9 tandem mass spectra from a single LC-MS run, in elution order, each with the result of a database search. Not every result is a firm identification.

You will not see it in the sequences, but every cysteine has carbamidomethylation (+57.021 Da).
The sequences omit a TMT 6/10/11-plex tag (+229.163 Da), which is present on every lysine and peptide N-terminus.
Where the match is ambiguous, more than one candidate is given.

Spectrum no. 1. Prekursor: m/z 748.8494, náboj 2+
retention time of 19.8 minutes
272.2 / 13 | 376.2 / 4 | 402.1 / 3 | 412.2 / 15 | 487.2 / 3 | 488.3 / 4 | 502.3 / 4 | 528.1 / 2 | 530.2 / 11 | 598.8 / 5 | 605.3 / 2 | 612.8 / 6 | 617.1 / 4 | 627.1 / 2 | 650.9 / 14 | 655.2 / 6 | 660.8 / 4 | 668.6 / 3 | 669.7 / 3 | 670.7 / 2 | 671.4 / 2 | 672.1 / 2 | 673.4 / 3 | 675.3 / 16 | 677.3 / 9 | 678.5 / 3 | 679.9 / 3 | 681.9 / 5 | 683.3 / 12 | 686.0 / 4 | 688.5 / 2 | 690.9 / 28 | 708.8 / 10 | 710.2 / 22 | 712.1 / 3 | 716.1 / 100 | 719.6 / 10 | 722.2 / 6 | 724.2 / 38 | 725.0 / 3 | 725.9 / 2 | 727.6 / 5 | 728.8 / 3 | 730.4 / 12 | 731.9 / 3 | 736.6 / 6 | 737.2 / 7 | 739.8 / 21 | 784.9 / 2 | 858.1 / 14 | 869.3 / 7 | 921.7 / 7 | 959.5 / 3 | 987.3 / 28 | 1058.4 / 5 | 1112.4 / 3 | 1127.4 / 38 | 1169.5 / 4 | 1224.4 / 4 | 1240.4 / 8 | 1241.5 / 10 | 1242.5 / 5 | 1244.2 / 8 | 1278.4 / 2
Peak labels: y2 +PR = 272.2; b4 = 530.2; b6 +SL = 730.4; b8 +QE = 987.3; b9 +A = 1058.4; y4-H3PO4 = 412.2; y8-H3PO4 = 869.3; y11-H3PO4 = 1112.4; b10-H3PO4 = 1127.4; b11-H3PO4 = 1224.4; a4 = 502.3; a8 = 959.5; prec-H2O^2+ = 739.8
Peptide call: GGGESLQEAS[Phospho]PR
ID confidence: secure, 99%

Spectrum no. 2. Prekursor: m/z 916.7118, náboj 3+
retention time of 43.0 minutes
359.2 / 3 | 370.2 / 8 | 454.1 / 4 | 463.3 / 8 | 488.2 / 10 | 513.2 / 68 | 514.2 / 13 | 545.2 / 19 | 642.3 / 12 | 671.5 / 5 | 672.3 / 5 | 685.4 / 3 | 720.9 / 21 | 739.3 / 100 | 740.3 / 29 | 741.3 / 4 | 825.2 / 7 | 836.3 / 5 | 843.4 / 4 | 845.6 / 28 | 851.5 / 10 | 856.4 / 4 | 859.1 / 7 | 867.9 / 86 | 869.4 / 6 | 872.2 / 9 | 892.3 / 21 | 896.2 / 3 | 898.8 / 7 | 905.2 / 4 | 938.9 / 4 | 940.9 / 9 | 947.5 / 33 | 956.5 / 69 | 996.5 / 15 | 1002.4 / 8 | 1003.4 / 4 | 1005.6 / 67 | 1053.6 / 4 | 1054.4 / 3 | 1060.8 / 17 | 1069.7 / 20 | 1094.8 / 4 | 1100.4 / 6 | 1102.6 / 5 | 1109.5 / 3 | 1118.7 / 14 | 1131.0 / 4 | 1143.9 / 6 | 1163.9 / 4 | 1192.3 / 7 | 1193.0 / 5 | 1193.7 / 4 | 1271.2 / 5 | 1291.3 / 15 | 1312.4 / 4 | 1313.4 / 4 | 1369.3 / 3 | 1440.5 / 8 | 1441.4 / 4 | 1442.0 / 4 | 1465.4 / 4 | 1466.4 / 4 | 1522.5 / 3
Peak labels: y5 = 513.2; y7 +PE = 739.3; y21^2+ = 1102.6; y22^2+ +G = 1131.0; b1 +E = 359.2; b2 +E = 488.2; b3 +G = 545.2; b6 +PPP = 836.3; b8 +PS[Phospho] = 1100.4; b10 +PD = 1312.4; b12 +GA = 1440.5; b12^2+ = 720.9; b16^2+ = 940.9; b19^2+ +EPE = 1118.7; b8-H3PO4 = 1002.4; b15-H3PO4^2+ = 856.4; b16-H3PO4^2+ = 892.3; b19-H3PO4^2+ = 1069.7; b19-H2O^2+ = 1109.5; y6 or b4 = 642.3; b17-H2O^2+ or y19-H2O^2+ = 996.5; y19^2+ or b17^2+ = 1005.6; y5 isotope = 514.2; y7 isotope = 740.3; b8-H3PO4 isotope = 1003.4; b10 isotope = 1313.4; b12 isotope = 1441.4
Peptide call: EEGPPPPS[Phospho]PDGASS[Phospho]DAEPEPPSGR
ID confidence: uncertain, 60%
Alternative assignments: EEGPPPPS[Phospho]PDGAS[Phospho]SDAEPEPPSGR - uncertain, 40%
Localization is not certain.

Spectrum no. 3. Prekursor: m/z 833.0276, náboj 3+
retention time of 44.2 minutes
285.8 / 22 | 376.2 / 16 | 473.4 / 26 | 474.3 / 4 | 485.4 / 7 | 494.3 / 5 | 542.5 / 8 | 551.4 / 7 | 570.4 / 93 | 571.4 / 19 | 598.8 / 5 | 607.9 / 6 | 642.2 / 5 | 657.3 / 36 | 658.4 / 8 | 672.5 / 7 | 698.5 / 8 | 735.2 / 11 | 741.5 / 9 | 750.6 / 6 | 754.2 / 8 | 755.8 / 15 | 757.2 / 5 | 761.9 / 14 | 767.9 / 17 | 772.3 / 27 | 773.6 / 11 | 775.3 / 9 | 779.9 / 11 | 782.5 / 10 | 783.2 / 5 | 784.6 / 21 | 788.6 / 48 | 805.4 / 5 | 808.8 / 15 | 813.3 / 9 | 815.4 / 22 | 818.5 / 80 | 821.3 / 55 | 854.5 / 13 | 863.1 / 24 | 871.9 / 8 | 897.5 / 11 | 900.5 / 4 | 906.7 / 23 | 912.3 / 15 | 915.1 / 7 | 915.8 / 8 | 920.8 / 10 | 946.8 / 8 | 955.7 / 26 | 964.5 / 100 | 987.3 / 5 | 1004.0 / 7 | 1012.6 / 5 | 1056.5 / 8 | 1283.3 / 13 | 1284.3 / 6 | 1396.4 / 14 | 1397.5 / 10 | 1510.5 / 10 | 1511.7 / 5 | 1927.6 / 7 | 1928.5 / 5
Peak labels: y1 +K = 376.2; y2 +P = 473.4; y3 +P = 570.4; y3^2+ = 285.8; y4 +S = 657.3; y5 +D = 772.3; y6 +Q = 900.5; y7^2+ +S = 494.3; y8^2+ +N = 551.4; y9^2+ +L = 607.9; y10^2+ +E = 672.5; b4 = 642.2; b5 +D = 757.2; b9 = 1283.3; b10 +L = 1396.4; b11 +N = 1510.5; b11^2+ = 755.8; b13^2+ +SQ = 863.1; b14^2+ +D = 920.8; b15 +S = 1927.6; b15^2+ = 964.5; y9-H2O^2+ = 598.8; b8-H3PO4 = 1056.5; b12-H3PO4^2+ = 750.6; b13-H2O^2+ = 854.5; b14-H3PO4^2+ = 871.9; b15-H3PO4^2+ = 915.8; b16-H2O^2+ = 1004.0; b14-H2O^2+ or b14-NH3^2+ = 912.3; y2 isotope = 474.3; y3 isotope = 571.4; y4 isotope = 658.4; b9 isotope = 1284.3; b10 isotope = 1397.5; b11 isotope = 1511.7; b15 isotope = 1928.5
Peptide call: SAS[Phospho]SDTS[Phospho]EELNSQDSPPK
ID confidence: outside chance, 20%
Alternative assignments: SAS[Phospho]S[Phospho]DTSEELNSQDSPPK - outside chance, 15%; SAS[Phospho]SDT[Phospho]SEELNSQDSPPK - outside chance, 15%; SASS[Phospho]DTS[Phospho]EELNSQDSPPK - outside chance, 15%; anything else - outside chance, 35%
Localization is not certain.

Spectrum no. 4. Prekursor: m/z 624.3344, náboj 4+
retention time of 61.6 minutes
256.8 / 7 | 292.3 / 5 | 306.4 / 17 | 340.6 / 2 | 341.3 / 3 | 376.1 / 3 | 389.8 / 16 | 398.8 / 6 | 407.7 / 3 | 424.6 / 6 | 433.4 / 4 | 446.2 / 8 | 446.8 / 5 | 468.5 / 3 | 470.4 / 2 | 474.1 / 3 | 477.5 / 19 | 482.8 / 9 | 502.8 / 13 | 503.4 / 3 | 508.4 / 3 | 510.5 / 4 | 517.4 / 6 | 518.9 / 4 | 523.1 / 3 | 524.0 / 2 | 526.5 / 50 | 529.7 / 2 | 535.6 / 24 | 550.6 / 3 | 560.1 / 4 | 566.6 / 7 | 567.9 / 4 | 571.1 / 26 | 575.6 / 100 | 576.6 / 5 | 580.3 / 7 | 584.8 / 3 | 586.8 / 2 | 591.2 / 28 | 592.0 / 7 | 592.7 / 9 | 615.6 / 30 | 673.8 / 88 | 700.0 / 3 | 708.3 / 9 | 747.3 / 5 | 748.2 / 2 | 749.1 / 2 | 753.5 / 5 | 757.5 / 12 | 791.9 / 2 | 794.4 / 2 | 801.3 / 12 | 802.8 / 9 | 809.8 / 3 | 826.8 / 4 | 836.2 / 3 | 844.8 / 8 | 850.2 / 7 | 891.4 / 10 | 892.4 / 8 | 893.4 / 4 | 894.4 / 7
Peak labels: y5 = 794.4; y6 +P = 891.4; y6^2+ = 446.2; y8^2+ +PK = 673.8; b8^2+ = 575.6; b10^2+ +PK = 802.8; b10^3+ = 535.6; y10-H2O^2+ = 757.5; y12-H3PO4^2+ = 844.8; b3-H3PO4^2+ = 256.8; b5-H3PO4^2+ = 389.8; b6-H3PO4^2+ = 433.4; b8-H3PO4^2+ = 526.5; b10-H3PO4^2+ = 753.5
Peptide call: RGS[Phospho]VS[Phospho]SVSPKPPSSFK
ID confidence: uncertain, 40%
Alternative assignments: RGS[Phospho]VSSVS[Phospho]PKPPSSFK - outside chance, 25%; RGS[Phospho]VSS[Phospho]VSPKPPSSFK - outside chance, 20%
Localization is not certain.

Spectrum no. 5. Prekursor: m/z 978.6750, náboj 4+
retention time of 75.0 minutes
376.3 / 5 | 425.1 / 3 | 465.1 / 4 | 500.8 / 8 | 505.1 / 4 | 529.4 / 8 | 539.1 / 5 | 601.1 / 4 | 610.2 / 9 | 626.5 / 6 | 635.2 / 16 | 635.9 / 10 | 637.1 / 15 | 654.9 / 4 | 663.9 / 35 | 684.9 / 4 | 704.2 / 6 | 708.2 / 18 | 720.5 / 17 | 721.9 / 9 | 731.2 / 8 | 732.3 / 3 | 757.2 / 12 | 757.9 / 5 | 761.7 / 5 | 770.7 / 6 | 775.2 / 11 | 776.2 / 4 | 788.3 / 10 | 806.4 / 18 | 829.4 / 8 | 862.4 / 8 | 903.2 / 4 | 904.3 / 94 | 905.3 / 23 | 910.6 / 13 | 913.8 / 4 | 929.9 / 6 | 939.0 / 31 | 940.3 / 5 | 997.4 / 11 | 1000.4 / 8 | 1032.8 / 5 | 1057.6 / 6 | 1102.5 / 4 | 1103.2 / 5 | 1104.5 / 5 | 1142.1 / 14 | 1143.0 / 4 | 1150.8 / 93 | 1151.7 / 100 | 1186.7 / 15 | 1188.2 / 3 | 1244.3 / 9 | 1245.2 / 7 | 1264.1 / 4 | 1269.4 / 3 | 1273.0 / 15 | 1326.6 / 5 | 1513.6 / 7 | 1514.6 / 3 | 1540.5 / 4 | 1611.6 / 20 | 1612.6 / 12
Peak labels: y1 +K = 376.3; y2 +E = 505.1; y4 +PE = 731.2; y5 +G = 788.3; y7 +PD = 1000.4; y7^2+ = 500.8; y8 +G = 1057.6; y8^2+ = 529.4; y10^2+ +PD = 635.2; y11 +G = 1326.6; y11^2+ = 663.9; y12^2+ +L = 720.5; y16^2+ = 910.6; y17^2+ +G = 939.0; y20^2+ +PDD = 1102.5; y21^2+ +P = 1150.8; y22^2+ +A = 1186.7; b6 = 704.2; b7 +A = 775.2; b8 +E = 904.3; b14 = 1540.5; b15 +A = 1611.6; y21-H2O^2+ = 1142.1; b14-H3PO4^2+ = 721.9; b24-H3PO4^2+ = 1188.2; b7-H2O or b15-H3PO4^2+ = 757.2; y23^2+ or b25-H3PO4^2+ = 1244.3; b26-H3PO4^2+ or y24^2+ = 1273.0; y4 isotope = 732.3; b7 isotope = 776.2; b8 isotope = 905.3; b15 isotope = 1612.6
Peptide call: GGGGDMAEPS[Phospho]EAGDAPPDDGPPGELGPDGPDGPEEK
ID confidence: secure, 99%

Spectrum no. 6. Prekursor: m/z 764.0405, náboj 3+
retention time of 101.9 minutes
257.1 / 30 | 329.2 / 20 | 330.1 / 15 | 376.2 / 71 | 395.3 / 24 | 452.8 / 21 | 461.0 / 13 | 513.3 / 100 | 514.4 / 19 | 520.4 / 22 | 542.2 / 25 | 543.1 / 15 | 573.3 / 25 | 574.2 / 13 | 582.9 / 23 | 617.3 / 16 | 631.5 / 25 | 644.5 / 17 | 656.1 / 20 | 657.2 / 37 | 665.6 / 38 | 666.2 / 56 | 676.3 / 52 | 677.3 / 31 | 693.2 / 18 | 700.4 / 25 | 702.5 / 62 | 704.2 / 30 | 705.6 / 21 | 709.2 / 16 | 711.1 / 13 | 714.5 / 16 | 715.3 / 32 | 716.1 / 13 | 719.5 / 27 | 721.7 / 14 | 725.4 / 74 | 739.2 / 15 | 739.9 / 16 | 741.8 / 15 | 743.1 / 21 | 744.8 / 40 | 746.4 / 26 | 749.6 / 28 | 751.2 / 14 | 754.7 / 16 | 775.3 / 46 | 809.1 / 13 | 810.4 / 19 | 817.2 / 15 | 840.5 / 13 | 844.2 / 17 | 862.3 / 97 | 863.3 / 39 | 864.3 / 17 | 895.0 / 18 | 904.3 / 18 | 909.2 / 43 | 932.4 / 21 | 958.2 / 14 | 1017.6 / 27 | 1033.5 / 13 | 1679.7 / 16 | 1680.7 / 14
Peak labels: y1 +K = 376.2; y2 +H = 513.3; y2^2+ = 257.1; y3 +Y = 676.3; y4^2+ +L = 395.3; y5 +D = 904.3; y5^2+ = 452.8; y6 +E = 1033.5; y7^2+ +M = 582.9; y8^2+ +S[Phospho] = 666.2; y9^2+ +P = 715.3; b1 +V = 329.2; b3 +ML = 573.3; b4 +M = 704.2; b5 +A = 775.3; b6 +S = 862.3; b11^2+ = 751.2; b14^2+ +LYH = 958.2; y8-H3PO4^2+ = 617.3; y8-H2O^2+ = 657.2; y10-H3PO4^2+ = 709.2; y11-H3PO4^2+ = 744.8; y12-H3PO4^2+ = 810.4; y14-H3PO4^2+ = 932.4; b11-H3PO4^2+ = 702.5; b13-H3PO4 = 1679.7; b13-H3PO4^2+ = 840.5; b14-H3PO4^2+ = 909.2; y2 isotope = 514.4; b6 isotope = 863.3; b13-H3PO4 isotope = 1680.7
Peptide call: VMLMASPS[Phospho]MEDLYHK
ID confidence: probable, 95%

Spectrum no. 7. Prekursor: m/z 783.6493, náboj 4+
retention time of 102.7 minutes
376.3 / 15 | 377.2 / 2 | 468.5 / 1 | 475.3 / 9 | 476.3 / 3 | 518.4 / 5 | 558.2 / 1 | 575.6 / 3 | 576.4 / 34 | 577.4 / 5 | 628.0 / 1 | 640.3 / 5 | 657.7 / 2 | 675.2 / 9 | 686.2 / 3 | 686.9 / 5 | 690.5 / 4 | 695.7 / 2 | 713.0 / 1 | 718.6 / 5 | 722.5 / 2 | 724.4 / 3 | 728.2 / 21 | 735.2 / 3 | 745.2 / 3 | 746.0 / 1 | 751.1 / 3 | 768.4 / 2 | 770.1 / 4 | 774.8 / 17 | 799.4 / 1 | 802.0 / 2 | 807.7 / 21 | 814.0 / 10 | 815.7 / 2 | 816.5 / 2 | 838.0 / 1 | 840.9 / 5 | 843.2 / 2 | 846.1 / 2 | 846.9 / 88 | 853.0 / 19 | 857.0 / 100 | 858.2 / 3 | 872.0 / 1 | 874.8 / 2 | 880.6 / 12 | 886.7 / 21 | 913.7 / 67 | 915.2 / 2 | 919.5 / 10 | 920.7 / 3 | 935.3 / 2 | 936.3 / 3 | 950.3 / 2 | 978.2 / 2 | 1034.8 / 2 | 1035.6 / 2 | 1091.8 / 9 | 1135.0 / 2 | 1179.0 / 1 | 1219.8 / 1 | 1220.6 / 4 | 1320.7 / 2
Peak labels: y1 +K = 376.3; y2 +V = 475.3; y3 +T = 576.4; y4 +V = 675.2; y23^3+ = 919.5; b7 = 1035.6; b7^2+ = 518.4; b9^2+ +PF = 640.3; b15^2+ = 978.2; b17^2+ +NI = 1091.8; y2 isotope = 476.3; y3 isotope = 577.4
Peptide call: FDGSENRPFSPS[Phospho]PLNNISSTVTVK
ID confidence: uncertain, 55%
Alternative assignments: FDGSENRPFS[Phospho]PSPLNNISSTVTVK - uncertain, 45%
Localization is not certain.

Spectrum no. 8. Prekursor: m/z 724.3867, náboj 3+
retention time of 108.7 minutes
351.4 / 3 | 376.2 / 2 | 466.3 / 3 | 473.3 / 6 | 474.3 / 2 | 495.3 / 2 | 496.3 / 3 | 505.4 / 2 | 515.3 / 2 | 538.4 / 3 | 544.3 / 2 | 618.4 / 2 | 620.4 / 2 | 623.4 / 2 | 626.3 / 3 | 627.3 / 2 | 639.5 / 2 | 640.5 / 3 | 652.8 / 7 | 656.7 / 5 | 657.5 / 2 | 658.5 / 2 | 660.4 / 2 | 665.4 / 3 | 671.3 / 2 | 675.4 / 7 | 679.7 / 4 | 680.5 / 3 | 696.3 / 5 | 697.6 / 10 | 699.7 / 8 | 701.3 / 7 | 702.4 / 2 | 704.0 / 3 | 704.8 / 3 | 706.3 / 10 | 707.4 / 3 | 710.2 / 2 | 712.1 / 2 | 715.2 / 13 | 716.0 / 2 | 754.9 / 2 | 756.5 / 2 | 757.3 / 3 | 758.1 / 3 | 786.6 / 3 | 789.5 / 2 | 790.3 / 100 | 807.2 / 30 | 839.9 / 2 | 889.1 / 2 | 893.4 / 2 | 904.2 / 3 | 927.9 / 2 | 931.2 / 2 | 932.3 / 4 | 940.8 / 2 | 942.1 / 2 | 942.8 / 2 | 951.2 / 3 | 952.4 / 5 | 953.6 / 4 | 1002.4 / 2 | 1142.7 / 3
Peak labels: y7 = 932.3; y6-H3PO4 = 697.6; y8-H3PO4^2+ = 466.3
Peptide call: LLFISEPIPHPS[Phospho]NELR
ID confidence: uncertain, 50%
Alternative assignments: LLFIS[Phospho]EPIPHPSNELR - outside chance, 15%; anything else - outside chance, 35%
Localization is not certain.

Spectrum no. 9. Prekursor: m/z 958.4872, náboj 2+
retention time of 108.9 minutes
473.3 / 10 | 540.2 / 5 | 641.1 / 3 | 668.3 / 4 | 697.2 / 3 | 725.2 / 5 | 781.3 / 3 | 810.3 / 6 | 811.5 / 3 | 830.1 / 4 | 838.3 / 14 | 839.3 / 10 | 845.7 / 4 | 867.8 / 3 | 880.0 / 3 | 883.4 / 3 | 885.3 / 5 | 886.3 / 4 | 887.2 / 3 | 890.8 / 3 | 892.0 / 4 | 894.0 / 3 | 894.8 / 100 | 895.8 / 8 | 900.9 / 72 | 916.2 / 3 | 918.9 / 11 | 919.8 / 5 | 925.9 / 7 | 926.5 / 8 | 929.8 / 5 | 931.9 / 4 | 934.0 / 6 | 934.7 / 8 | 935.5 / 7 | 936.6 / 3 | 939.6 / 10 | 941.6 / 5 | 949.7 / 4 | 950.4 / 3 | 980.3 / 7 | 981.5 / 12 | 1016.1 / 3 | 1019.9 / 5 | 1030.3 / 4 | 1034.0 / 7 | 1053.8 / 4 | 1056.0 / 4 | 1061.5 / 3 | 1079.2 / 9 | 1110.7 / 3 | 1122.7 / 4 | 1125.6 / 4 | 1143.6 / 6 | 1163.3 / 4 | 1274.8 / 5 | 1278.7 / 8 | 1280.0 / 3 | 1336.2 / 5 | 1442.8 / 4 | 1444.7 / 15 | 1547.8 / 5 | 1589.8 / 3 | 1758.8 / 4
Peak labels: y8 = 981.5; b2 +FY = 540.2; b3 +Q = 668.3; b4 +G = 725.2; b5 +L = 838.3; b10 = 1444.7; y8-H3PO4 = 883.4; y9-NH3 = 1061.5; y12-H3PO4 = 1278.7; a5 = 810.3; b5 isotope = 839.3
Peptide call: FYQGLPWGVS[Phospho]SLPR
ID confidence: favoured, 75%
Alternative assignments: FYQGLPWGVSS[Phospho]LPR - outside chance, 15%
Localization is not certain.

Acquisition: Organism: Homo sapiens. Nuclear/cytosolic fractionation; LysC/trypsin digestion, TMT labelling and pooling, Fe-NTA phosphopeptide enrichment, high-pH reversed-phase fractionation (6 fractions); nanoLC on Accucore150 C18, Orbitrap Fusion Lumos, SPS-MS3 TMT. Recorded for this sample: strain: HEK293T; material: cells; extract: phosphopeptide enrichment (Fe-NTA); fraction: 1. Digestion of the proteins employed trypsin. How were the spectra acquired? On Orbitrap Fusion Lumos, using CID. MS2 resolution: low (0.5 m/z tolerance).